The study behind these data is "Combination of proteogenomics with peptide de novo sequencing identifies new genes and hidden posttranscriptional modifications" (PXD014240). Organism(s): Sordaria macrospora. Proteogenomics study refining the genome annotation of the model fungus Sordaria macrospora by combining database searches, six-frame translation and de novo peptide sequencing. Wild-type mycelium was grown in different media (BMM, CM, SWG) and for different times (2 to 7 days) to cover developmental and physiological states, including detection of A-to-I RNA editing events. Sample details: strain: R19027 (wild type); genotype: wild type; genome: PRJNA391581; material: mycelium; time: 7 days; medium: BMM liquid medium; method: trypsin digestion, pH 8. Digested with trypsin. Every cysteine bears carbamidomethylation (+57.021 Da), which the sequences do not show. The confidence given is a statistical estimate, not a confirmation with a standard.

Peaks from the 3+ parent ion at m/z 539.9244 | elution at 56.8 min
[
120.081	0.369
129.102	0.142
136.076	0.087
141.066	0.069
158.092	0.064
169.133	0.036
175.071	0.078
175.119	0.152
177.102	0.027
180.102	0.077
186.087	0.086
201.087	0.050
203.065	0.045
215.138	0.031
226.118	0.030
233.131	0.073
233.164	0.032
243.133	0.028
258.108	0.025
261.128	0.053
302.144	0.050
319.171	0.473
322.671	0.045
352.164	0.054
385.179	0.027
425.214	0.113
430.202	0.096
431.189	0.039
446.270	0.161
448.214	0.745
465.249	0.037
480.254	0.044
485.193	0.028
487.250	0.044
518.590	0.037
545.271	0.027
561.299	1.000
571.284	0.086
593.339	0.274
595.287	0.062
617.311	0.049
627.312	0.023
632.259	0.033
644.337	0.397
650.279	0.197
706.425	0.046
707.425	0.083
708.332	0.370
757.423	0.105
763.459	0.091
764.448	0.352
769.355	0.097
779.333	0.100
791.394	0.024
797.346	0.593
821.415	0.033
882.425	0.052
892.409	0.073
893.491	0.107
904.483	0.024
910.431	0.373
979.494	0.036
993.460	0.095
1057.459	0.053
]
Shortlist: {"DSDKGFFLM(ox)IEGSR": 0.99}
Modifications: oxidation on M9; Precursor mass error: +0.6 ppm; Source protein: Alkaline phosphatase (SMACR_01952, A0A8S8ZLL2); Organism: Sordaria macrospora; Neutral mass: 1616.751 Da
Ion assignments:
ion	m/z
y5	561.30
y4	448.21
b7	797.35
y3	319.17
y6-CH4SO	644.34
b8	910.43
y6	708.33
immonium F	120.08
b6	650.28
y1	175.12
y7-CH4SO	757.42
b7-H2O	779.33
a7	769.36
y4-H2O	430.20
b9-CH4SO	993.46
a2	175.07
b8-H2O	892.41
internal-LM(ox)-CO	233.13
y1-NH3	158.09
internal-GFF	352.16
b9	1057.46
internal-LM(ox)	261.13
y3-NH3	302.14
b2	203.07
y4-NH3	431.19
internal-GFFL	465.25
p-CH4SO+++	518.59
y7	821.42
b6-H2O	632.26
internal-IE-CO	215.14
internal-IE	243.13
b5-H2O	485.19
y8-CH4SO	904.48